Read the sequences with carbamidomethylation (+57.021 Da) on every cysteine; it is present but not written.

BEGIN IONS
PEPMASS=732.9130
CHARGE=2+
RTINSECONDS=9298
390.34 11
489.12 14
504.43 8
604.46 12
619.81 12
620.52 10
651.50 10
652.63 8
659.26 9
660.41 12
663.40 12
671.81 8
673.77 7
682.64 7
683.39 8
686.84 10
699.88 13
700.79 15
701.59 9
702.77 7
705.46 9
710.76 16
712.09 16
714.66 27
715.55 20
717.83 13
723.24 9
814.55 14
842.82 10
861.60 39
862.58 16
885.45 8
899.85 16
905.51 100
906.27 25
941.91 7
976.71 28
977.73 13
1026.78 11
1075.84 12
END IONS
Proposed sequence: ILYVDPLPM(ox)IFK
ID confidence: medium, 70%
Other candidates: ILYVDPLP(ox)MIFK (very low, 30%)
Ions assigned, assuming the first: 390.34 -> b3 | 489.12 -> y8^2 | 604.46 -> b5 | 651.50 -> y5 | 683.39 -> b6-18 | 814.55 -> b7 | 861.60 -> y7 | 862.58 -> y7 13C | 976.71 -> y8 | 977.73 -> y8 13C

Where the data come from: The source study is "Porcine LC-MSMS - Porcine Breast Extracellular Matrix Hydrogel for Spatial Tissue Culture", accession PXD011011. The material is from Sus scrofa domesticus. Conditions of this sample: material: decellularized breast fatty tissue extracellular matrix. Peptides were generated by digestion with trypsin. The experiment used LTQ Orbitrap Elite as its mass spectrometer. Low-resolution MS/MS; allow 0.5 m/z on fragment masses.